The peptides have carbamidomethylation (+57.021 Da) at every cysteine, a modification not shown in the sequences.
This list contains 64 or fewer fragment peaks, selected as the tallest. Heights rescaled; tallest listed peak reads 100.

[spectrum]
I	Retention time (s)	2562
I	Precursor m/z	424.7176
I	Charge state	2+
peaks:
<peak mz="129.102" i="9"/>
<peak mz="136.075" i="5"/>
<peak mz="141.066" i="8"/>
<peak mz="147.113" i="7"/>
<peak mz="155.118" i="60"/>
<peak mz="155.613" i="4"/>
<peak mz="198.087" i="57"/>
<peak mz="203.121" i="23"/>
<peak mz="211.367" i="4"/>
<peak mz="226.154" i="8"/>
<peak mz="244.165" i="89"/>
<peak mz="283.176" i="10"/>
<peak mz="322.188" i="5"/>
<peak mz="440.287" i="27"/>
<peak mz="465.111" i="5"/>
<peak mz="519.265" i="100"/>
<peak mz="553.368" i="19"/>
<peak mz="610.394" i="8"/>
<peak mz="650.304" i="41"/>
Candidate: S(+79.97)AGLPVPK, firm
Formula: C35H62N9O13P; Calculated mass: 847.4205 Da; From protein: Neuron navigator 2 (NAV2, Q8IVL1); Location: 1245-1252; Taxon: Homo sapiens; Precursor neutral mass: 847.421 Da; Stretches of unproven order: S1-A2, P5-V6
Fragment matches: y1-H2O at 129.102, b2-H3PO4 at 141.066, y1 at 147.113, b3-H3PO4 at 198.087, y2-H2O at 226.154, y2 at 244.165, y4 at 440.287, y5 at 553.368, y6 at 610.394

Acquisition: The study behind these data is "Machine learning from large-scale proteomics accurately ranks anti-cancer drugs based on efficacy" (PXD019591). Sample source (organism): Homo sapiens. The sample: material: cancer cell line. Enzyme used for proteolysis: trypsin. Spectra were acquired on Q Exactive Plus.